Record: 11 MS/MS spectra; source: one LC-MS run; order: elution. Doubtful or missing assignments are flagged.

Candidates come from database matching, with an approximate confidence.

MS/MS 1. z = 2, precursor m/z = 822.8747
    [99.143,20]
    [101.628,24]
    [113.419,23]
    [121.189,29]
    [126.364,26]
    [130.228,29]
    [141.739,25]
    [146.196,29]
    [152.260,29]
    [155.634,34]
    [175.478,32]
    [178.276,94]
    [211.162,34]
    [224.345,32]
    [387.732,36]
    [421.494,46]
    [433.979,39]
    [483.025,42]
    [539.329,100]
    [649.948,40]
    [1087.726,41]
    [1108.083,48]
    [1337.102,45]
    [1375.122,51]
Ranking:
1. M[Oxidation]CVESFTEYPPLGR | 60%
Neutral mass: 1643.735 Da
Peaks accounted for: y5 = 539.329

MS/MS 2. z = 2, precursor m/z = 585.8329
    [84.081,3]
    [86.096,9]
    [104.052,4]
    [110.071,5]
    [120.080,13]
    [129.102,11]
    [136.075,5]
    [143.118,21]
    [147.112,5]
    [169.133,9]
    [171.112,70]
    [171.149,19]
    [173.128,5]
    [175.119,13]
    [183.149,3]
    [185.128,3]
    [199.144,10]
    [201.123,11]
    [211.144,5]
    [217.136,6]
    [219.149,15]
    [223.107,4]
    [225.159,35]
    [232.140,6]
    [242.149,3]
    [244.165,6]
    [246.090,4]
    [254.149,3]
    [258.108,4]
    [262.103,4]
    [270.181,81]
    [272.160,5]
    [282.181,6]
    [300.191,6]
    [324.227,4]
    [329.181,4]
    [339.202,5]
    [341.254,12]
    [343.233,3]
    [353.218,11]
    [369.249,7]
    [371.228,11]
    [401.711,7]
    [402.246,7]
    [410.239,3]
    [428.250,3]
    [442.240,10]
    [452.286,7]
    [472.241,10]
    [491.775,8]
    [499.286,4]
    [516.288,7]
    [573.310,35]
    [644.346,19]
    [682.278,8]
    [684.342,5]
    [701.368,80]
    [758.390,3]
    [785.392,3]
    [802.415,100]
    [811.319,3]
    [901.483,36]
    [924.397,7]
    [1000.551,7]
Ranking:
1. VAVVTGAGNGLGR | 99%
Matched intensity: 74%
Bond coverage: 10 of 12
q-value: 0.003
Neutral mass: 1169.651 Da
Peaks accounted for: imm L/I = 86.096, a2 = 143.118, b2 = 171.112, internal-VV-CO = 171.149, internal-VT-CO = 173.128, y1 = 175.119, internal-VV = 199.144, internal-VT = 201.123, y2 = 232.140, b3 = 270.181, internal-VVT-H2O = 282.181, internal-VVT = 300.191, internal-VTGA = 329.181, a4 = 341.254, b4 = 369.249, internal-AVVT = 371.228, y9^2 = 401.711, y4 = 402.246, y10-H2O^2 = 442.240, b5-H2O = 452.286, y11-H2O^2 = 491.775, y5 = 516.288, y6 = 573.310, y7 = 644.346, y8-NH3 = 684.342, y8 = 701.368, y9-NH3 = 785.392, y9 = 802.415, y10 = 901.483, y11 = 1000.551

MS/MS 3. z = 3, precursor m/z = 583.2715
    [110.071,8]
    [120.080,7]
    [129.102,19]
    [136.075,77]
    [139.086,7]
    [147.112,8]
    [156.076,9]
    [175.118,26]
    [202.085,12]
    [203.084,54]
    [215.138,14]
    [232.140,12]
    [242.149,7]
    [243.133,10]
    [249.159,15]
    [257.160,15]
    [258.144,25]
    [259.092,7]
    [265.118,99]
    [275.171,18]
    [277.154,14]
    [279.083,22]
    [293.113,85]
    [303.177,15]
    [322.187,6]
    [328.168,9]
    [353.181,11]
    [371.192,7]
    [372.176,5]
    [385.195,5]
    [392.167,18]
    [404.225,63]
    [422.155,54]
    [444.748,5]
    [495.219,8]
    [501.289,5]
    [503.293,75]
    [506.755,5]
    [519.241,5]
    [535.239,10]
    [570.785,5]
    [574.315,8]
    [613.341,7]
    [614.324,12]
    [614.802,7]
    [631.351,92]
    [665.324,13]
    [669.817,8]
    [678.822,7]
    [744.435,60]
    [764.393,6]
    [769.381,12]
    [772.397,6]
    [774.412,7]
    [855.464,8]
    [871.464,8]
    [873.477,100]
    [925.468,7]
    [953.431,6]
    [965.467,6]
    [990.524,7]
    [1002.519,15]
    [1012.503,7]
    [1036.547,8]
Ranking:
1. MM[Oxidation]IESGASGVHLEDQK | 45%
2. M[Oxidation]MIESGASGVHLEDQK | 40%
Localization is not certain.
Neutral mass: 1746.793 Da
Peaks accounted for for the leading candidate: imm H = 110.071, y1-H2O = 129.102, y1 = 147.112, y2-H2O = 257.160, y2-NH3 = 258.144, y2 = 275.171, b2 = 279.083, b3-CH4SO = 328.168, y6^2 = 385.195, b3 = 392.167, y9^2 = 506.755, y4 = 519.241, y11^2 = 570.785, y13-H2O^2 = 669.817, y13^2 = 678.822, y6 = 769.381, y8 = 925.468, y9 = 1012.503

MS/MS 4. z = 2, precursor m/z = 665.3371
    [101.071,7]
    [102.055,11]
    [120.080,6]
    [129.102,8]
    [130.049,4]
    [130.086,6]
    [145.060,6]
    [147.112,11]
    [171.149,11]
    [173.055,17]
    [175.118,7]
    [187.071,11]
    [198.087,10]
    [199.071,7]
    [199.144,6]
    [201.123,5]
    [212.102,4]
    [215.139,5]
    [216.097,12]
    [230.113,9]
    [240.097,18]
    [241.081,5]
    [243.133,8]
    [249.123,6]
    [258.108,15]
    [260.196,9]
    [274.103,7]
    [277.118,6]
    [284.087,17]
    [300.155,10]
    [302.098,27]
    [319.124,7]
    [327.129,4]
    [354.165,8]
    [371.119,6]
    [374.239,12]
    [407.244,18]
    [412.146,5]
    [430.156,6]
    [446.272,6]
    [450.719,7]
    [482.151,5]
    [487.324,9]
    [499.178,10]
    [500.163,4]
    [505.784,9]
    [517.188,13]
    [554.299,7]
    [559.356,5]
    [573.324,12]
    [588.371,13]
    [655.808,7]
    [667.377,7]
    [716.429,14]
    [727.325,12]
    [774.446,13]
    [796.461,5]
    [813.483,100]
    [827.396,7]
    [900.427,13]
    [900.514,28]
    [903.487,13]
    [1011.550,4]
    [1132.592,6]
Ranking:
1. DGEQSPGATLNLK | 99%
Matched intensity: 67%
Bond coverage: 10 of 12
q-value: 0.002
Neutral mass: 1328.660 Da
Peaks accounted for: imm Q = 101.071, imm E = 102.055, y1-H2O = 129.102, y1-NH3 = 130.086, a2 = 145.060, y1 = 147.112, b2 = 173.055, internal-GE = 187.071, internal-QS-H2O = 198.087, internal-GAT-H2O = 212.102, internal-TL = 215.139, internal-QS = 216.097, internal-GAT = 230.113, internal-EQ-H2O = 240.097, internal-EQ = 258.108, y2 = 260.196, a3 = 274.103, b3-H2O = 284.087, b3 = 302.098, y3 = 374.239, y8^2 = 407.244, b4-H2O = 412.146, b4 = 430.156, y4 = 487.324, b5-H2O = 499.178, b5-NH3 = 500.163, y10-H2O^2 = 505.784, b5 = 517.188, y5 = 588.371, y7 = 716.429, y8-NH3 = 796.461, y8 = 813.483, y9 = 900.514, y10-NH3 = 1011.550

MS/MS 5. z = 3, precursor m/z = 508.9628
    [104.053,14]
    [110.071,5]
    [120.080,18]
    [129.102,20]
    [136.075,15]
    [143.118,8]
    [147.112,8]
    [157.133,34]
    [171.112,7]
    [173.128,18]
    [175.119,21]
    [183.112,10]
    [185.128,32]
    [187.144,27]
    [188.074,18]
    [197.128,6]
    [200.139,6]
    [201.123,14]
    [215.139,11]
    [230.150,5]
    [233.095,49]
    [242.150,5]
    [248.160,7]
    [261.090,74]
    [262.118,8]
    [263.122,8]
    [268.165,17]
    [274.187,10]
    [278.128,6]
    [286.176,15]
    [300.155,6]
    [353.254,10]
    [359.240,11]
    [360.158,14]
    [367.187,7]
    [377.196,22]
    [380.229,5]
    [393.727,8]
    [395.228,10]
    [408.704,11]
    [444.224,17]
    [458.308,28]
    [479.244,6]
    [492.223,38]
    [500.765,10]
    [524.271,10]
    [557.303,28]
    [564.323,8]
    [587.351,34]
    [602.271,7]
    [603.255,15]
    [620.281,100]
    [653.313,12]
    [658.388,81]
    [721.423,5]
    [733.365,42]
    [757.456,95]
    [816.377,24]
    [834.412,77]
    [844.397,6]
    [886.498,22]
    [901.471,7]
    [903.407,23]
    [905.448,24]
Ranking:
1. QVAVLLDTKGPEVR | 90%
Matched intensity: 7%
Bond coverage: 6 of 13
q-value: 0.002
Neutral mass: 1523.867 Da
Peaks accounted for: y1 = 175.119, a2 = 200.139, y2 = 274.187, b4-H2O = 380.229, y7^2 = 393.727, y5 = 557.303, y10^2 = 564.323, b7-H2O = 721.423, y8 = 901.471

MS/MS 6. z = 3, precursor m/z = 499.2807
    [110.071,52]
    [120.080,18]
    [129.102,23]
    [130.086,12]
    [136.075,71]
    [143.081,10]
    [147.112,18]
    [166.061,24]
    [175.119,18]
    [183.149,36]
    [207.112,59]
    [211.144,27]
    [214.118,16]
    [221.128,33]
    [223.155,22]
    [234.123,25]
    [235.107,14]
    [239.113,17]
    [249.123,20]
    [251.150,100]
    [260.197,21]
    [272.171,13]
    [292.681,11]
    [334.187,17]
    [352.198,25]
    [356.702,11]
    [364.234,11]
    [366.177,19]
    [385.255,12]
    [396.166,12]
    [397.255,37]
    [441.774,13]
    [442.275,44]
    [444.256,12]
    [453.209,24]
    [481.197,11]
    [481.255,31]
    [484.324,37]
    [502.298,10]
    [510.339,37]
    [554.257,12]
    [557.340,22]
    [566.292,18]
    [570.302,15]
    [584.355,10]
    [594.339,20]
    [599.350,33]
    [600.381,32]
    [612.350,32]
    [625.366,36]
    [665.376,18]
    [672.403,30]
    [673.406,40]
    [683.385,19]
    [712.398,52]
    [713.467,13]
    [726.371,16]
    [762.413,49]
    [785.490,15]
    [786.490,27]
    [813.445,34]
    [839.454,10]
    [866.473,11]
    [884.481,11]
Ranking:
1. IHTFLATSDIHLK | 99%
Matched intensity: 45%
Bond coverage: 10 of 12
Neutral mass: 1494.820 Da
Peaks accounted for: imm H = 110.071, imm F = 120.080, y1-H2O = 129.102, y1-NH3 = 130.086, y1 = 147.112, a2 = 223.155, b2 = 251.150, y2 = 260.197, b3-H2O = 334.187, b3 = 352.198, y6^2 = 356.702, internal-IHL = 364.234, internal-DIH = 366.177, y3 = 397.255, internal-SDIH = 453.209, b4-H2O = 481.255, y4 = 510.339, a5 = 584.355, b5-H2O = 594.339, b5 = 612.350, y5 = 625.366, b6-H2O = 665.376, b6 = 683.385, y6 = 712.398, y7 = 813.445, y8-H2O = 866.473, y8 = 884.481

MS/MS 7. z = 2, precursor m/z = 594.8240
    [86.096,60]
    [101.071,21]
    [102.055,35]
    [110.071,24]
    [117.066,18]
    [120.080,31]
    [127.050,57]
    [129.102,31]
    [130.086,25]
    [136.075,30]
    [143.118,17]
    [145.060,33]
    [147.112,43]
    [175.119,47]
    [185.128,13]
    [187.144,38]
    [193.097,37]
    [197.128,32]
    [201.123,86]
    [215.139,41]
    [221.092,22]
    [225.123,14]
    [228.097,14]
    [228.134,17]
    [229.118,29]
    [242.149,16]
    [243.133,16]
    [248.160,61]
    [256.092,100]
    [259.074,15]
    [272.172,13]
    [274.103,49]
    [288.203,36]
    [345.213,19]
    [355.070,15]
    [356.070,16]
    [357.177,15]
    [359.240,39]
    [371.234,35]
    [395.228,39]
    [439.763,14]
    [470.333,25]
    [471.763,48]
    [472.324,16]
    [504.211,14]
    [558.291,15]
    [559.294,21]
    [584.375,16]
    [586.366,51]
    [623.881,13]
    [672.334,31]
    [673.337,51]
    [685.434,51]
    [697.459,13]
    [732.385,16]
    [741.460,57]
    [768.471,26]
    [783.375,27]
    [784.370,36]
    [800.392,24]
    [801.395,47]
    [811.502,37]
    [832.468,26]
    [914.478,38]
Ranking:
1. DLQM[Oxidation]VNIAIR | 99%
Matched intensity: 26%
Bond coverage: 8 of 9
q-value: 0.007
Neutral mass: 1187.633 Da
Peaks accounted for: imm L/I = 86.096, imm Q = 101.071, y1 = 175.119, a2 = 201.123, b2 = 229.118, y2 = 288.203, b3 = 357.177, y3 = 359.240, y4 = 472.324, b4 = 504.211, y5 = 586.366, y6 = 685.434, y7-CH4SO = 768.471, y7 = 832.468

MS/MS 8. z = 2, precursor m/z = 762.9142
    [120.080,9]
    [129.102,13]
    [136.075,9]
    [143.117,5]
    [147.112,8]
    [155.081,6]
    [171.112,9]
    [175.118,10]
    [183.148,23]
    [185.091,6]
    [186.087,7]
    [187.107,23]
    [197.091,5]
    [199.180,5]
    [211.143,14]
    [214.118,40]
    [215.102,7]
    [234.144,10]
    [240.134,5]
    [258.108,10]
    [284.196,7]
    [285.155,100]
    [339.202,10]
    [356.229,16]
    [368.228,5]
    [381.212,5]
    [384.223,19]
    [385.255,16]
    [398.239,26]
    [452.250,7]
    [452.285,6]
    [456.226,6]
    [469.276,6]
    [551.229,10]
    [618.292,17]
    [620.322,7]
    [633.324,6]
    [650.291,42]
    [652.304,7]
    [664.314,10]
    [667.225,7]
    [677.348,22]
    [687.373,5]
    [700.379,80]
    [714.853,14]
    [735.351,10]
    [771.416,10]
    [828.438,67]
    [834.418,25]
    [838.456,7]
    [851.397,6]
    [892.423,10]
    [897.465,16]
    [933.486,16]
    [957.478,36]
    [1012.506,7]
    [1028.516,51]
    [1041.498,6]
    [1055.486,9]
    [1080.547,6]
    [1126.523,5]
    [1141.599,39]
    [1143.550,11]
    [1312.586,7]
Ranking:
1. VNAVLAEGAPSMPIR | 99%
Matched intensity: 59%
Bond coverage: 10 of 14
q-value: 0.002
Neutral mass: 1523.814 Da
Peaks accounted for: internal-AV-CO = 143.117, internal-AV = 171.112, y1 = 175.118, internal-PI-CO = 183.148, internal-PS = 185.091, internal-NA = 186.087, b2-NH3 = 197.091, internal-PI = 211.143, b2 = 214.118, internal-AEG = 258.108, internal-AVL = 284.196, b3 = 285.155, a4 = 356.229, y3-NH3 = 368.228, b4 = 384.223, y3 = 385.255, internal-NAVL = 398.239, y6 = 700.379, y7 = 771.416, y8 = 828.438, y9 = 957.478, y10 = 1028.516, y11 = 1141.599

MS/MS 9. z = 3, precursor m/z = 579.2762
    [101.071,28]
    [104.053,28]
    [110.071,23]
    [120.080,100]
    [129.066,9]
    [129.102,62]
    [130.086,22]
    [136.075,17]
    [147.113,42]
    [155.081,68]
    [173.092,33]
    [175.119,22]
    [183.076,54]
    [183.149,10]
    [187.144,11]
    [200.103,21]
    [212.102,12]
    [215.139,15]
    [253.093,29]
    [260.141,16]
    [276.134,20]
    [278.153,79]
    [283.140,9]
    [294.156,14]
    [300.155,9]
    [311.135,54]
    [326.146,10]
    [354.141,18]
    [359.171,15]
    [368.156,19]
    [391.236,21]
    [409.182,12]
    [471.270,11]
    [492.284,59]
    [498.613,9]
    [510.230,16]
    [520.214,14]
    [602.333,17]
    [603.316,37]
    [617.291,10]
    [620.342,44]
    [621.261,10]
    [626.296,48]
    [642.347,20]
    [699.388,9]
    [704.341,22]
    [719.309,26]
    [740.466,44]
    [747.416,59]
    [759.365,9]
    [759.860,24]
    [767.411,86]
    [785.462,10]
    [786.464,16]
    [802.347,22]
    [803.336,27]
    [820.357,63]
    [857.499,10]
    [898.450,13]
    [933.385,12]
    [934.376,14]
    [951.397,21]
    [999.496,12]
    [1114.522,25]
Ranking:
1. EAQGVHDTMFQTIMK | 99%
Matched intensity: 72%
Bond coverage: 11 of 14
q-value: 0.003
Neutral mass: 1734.807 Da
Peaks accounted for: imm Q = 101.071, imm M = 104.053, imm H = 110.071, imm F = 120.080, y1-H2O = 129.102, y1-NH3 = 130.086, y1 = 147.113, a2 = 173.092, b2-H2O = 183.076, internal-TI-CO = 187.144, internal-AQ = 200.103, internal-TI = 215.139, internal-HD = 253.093, y2-H2O = 260.141, internal-FQ = 276.134, y2 = 278.153, internal-GVH = 294.156, b3-H2O = 311.135, internal-HDT = 354.141, b4-H2O = 368.156, y3 = 391.236, internal-GVHD = 409.182, y4 = 492.284, y5-H2O = 602.333, y5-NH3 = 603.316, y10-H2O^2 = 617.291, y5 = 620.342, y10^2 = 626.296, y12^2 = 704.341, b7-H2O = 719.309, y13-H2O^2 = 759.365, y13-NH3^2 = 759.860, y6 = 767.411, b8-H2O = 820.357, y7 = 898.450, b9-H2O = 951.397, y8 = 999.496, y9 = 1114.522

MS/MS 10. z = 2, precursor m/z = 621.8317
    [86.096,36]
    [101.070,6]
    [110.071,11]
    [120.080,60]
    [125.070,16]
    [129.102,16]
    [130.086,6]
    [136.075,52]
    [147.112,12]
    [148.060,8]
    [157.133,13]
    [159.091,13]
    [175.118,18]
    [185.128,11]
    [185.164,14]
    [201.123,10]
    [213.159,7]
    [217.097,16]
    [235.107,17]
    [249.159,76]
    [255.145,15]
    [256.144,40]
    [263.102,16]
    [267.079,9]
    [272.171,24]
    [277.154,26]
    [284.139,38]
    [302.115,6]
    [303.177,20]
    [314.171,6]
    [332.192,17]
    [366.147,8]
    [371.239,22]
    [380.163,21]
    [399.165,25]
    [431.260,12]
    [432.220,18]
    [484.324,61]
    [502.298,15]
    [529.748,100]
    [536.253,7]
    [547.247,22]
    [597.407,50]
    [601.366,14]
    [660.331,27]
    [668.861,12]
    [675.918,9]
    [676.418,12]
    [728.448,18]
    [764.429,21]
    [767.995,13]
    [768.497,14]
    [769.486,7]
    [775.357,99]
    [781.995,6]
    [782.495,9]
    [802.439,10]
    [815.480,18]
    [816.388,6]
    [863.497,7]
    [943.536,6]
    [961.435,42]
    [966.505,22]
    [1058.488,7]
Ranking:
1. LYCVYVAVGQK | 99%
Matched intensity: 27%
Bond coverage: 8 of 10
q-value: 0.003
Neutral mass: 1241.649 Da
Peaks accounted for: imm L/I = 86.096, imm Q = 101.070, y1-H2O = 129.102, y1-NH3 = 130.086, imm Y = 136.075, y1 = 147.112, a2 = 249.159, b2 = 277.154, y3 = 332.192, internal-YCV = 366.147, b3 = 380.163, y4 = 431.260, y5 = 502.298, y6 = 601.366, y7 = 764.429, y8 = 863.497, y9 = 966.505

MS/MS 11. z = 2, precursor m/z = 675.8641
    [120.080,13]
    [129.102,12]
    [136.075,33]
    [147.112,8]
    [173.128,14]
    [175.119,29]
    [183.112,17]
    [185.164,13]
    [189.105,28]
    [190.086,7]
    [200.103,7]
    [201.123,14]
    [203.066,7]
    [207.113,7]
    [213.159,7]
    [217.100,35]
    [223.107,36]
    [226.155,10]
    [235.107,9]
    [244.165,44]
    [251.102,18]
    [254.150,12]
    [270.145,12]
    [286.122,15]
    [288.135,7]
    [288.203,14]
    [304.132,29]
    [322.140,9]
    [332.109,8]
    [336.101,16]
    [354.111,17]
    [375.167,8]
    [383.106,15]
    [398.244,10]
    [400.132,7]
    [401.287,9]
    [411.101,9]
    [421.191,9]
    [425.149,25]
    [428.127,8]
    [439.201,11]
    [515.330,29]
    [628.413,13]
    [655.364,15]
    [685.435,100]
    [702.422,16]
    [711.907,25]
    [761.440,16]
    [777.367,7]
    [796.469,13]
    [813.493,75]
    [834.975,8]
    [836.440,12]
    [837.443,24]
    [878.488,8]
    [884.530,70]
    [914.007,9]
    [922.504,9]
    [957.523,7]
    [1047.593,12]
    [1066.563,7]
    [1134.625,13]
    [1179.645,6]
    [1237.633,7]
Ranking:
1. ICSYAQGLNLIR | 99%
Matched intensity: 60%
Bond coverage: 11 of 11
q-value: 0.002
Neutral mass: 1349.714 Da
Peaks accounted for: imm Y = 136.075, y1 = 175.119, a2 = 189.105, internal-AQ = 200.103, internal-YA-CO = 207.113, b2 = 217.100, internal-SY-CO = 223.107, internal-YA = 235.107, internal-SY = 251.102, b3-H2O = 286.122, y2 = 288.203, b3 = 304.132, internal-SYA = 322.140, internal-CSY-H2O = 336.101, internal-CSY = 354.111, y3 = 401.287, internal-CSYA = 425.149, y4 = 515.330, y5 = 628.413, y6 = 685.435, y7-NH3 = 796.469, y7 = 813.493, y8 = 884.530, y9 = 1047.593, y10 = 1134.625, y11 = 1237.633

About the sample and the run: The sample: organism: Aurantiochytrium limacinum; strain: ATCC MYA-1381. The protease here was trypsin. Acquisition: HCD on Orbitrap Fusion Lumos.